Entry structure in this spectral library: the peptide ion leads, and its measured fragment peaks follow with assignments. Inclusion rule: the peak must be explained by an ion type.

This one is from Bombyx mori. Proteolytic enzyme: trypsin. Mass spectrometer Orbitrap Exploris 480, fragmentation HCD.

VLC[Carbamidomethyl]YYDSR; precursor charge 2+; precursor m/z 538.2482
(112.087,2) = Imm-R-NH3
(133.043,34) = Imm-C(cam)
(136.076,10) = Imm-Y
(158.093,3) = y1-NH3
(175.119,9) = y1
(185.165,71) = a2
(213.160,17) = b2
(244.142,2) = y2-H2O
(245.125,4) = y2-NH3
(262.152,85) = y2
(274.121,5) = internal LC[Carbamidomethyl]
(296.107,24) = internal C[Carbamidomethyl]Y-CO
(324.101,11) = internal C[Carbamidomethyl]Y
(360.154,3) = y3-NH3
(373.191,6) = b3
(377.178,10) = y3
(423.167,3) = y6-H2O^2
(432.173,5) = y6^2
(442.160,1) = internal YYD
(487.169,4) = internal C[Carbamidomethyl]YY
(523.216,3) = y4-NH3
(540.242,29) = y4
(602.197,3) = internal C[Carbamidomethyl]YYD
(686.283,2) = y5-NH3
(703.306,49) = y5
(845.329,4) = y6-H2O
(846.316,7) = y6-NH3
(863.337,100) = y6
(976.420,16) = y7
Reliability: secure, 99%